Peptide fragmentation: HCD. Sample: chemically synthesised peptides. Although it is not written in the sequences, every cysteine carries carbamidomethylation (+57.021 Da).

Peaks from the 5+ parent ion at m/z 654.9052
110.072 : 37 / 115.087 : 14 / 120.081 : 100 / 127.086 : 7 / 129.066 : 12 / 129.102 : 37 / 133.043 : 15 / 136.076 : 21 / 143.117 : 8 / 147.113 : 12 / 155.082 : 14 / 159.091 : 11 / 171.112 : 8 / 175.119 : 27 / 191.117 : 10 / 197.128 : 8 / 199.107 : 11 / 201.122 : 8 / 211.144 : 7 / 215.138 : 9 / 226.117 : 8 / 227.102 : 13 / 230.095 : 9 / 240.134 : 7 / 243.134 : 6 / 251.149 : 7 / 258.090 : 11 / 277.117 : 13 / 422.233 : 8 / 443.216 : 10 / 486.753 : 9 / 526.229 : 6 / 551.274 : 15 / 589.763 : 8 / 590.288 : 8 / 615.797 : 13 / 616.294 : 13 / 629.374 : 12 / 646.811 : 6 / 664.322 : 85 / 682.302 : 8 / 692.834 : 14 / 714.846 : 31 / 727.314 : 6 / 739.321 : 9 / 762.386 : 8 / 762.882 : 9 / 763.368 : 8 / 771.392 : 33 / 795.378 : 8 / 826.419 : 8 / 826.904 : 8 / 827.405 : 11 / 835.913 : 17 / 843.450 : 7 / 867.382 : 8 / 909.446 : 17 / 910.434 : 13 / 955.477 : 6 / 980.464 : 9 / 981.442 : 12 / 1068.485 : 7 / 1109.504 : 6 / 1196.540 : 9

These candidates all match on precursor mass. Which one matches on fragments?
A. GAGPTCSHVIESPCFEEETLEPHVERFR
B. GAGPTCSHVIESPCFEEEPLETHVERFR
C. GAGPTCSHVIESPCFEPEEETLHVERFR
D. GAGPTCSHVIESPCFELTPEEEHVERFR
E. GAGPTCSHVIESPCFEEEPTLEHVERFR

D; GAGPTCSHVIESPCFELTPEEEHVERFR.

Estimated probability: 99%
Fragment ions:
- 110.072: imm(H)
- 120.081: imm(F)
- 127.086: internal GP-CO
- 129.066: b2
- 133.043: imm(C(cam))
- 155.082: internal GP
- 171.112: internal PT-CO
- 175.119: y1
- 197.128: internal LT-H2O
- 199.107: internal PT
- 215.138: internal LT
- 226.117: internal AGP
- 227.102: internal PE
- 230.095: internal PC-CO
- 243.134: internal IE
- 258.090: internal PC
- 277.117: internal FE
- 422.233: y6++
- 443.216: y10+++
- 486.753: y7++
- 551.274: y8++
- 589.763: b12-H2O++
- 615.797: y9++
- 616.294: y9++ iso1
- 664.322: y10++
- 682.302: internal PTCSHV
- 714.846: y11++
- 727.314: b14++
- 762.386: y12-H2O++
- 762.882: y12-NH3++
- 771.392: y12++
- 826.904: y13-H2O++
- 827.405: y13-NH3++
- 835.913: y13++
- 843.450: y6
- 867.382: b9
- 909.446: y14++
- 955.477: y7-NH3
- 980.464: b10
- 1109.504: b11
- 1196.540: b12